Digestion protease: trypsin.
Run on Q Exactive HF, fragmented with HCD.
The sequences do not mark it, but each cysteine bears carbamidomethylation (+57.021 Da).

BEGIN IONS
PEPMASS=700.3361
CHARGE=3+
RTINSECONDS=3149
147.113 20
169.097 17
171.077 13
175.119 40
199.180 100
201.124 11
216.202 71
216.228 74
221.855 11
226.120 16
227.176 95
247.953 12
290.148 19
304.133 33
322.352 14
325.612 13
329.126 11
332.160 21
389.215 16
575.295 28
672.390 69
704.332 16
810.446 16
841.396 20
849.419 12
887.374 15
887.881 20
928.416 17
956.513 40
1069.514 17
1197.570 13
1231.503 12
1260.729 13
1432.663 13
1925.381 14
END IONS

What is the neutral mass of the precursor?
Using (m/z − 1.00728) × 3, the mass is 2097.986 Da.

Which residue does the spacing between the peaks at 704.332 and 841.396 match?
Delta = 137.064; match: histidine (H) (residue mass 137.059).

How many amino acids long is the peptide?
17 amino acid residues.

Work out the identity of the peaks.
199.18	a2
227.18	b2
175.12	y1
575.30	y4
887.88	y14++ M+1
841.40	y6
290.15	y2
928.42	y15-NH3++
1069.51	y8
704.33	y5
389.22	y3
887.37	y14++
1197.57	y9

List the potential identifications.
ILVSCSNQQDLHEWVDR
Confidence: secure

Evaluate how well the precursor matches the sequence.
The m/z calculates to 700.3373, so the error is -1.8 ppm.

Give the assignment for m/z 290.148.
What appears at m/z 290.148 is y2, namely the last 2 residues (DR), charge 1+.

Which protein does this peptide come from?
Rho guanine nucleotide exchange factor 7 (ARHGEF7, F1MBM9), residues 535 to 551.

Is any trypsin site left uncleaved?
No site was missed.